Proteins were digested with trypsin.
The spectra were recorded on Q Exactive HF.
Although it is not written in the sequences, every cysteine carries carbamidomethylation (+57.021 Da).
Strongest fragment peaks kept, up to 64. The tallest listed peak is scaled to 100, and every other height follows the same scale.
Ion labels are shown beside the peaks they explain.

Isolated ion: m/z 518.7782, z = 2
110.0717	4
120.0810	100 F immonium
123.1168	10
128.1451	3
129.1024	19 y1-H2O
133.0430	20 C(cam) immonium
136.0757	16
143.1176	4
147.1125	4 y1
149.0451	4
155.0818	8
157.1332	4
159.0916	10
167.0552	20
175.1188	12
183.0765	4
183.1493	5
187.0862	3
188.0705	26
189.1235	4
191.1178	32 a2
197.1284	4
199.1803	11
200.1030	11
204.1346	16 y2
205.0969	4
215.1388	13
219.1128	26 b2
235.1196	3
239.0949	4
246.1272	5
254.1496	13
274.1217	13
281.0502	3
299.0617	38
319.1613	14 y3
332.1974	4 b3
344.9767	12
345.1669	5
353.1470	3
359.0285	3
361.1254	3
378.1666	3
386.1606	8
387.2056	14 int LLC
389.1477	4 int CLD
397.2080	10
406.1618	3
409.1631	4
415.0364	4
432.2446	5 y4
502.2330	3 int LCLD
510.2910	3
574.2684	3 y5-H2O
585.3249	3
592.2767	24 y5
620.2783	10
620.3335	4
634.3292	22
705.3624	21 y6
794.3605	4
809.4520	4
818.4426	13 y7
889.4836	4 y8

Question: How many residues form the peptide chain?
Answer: Peptide length = 9 residues.

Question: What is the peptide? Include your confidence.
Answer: FALLCLDGK 99%

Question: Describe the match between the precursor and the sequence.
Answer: Against the calculated m/z of 518.7784, the error is -0.4 ppm.

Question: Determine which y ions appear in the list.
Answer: y1, y2, y3, y4, y5, y6, y7 and y8.

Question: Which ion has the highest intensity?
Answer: The identity of the m/z 120.0810 peak is F immonium: the immonium ion of phenylalanine.

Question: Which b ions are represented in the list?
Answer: b2 and b3.